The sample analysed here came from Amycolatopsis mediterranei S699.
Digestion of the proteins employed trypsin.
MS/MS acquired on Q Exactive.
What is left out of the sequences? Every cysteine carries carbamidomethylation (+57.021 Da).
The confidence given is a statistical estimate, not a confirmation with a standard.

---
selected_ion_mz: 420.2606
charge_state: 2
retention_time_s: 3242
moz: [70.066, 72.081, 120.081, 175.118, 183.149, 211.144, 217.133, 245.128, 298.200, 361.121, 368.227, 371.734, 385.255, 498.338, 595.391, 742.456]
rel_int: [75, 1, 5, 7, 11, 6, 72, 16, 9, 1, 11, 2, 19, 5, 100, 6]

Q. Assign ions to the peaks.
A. 175.118 y1 +R, 385.255 y3 +PL, 498.338 y4 +L, 595.391 y5 +P, 298.200 y5^2, 742.456 y6 +F, 371.734 y6^2, 245.128 b2 +PF, 368.227 y3-NH3, 217.133 a2, 183.149 PL-CO internal, 211.144 PL internal, 70.066 imm P, 120.081 imm F

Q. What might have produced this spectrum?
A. PFPLPLR (confident)

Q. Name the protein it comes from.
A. DUF8129 domain-containing protein (RAM_41390, A0A9R0P5Q2), residues 3 to 9.

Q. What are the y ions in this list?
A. y1, y3, y4, y5 and y6.

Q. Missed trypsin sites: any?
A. No, none.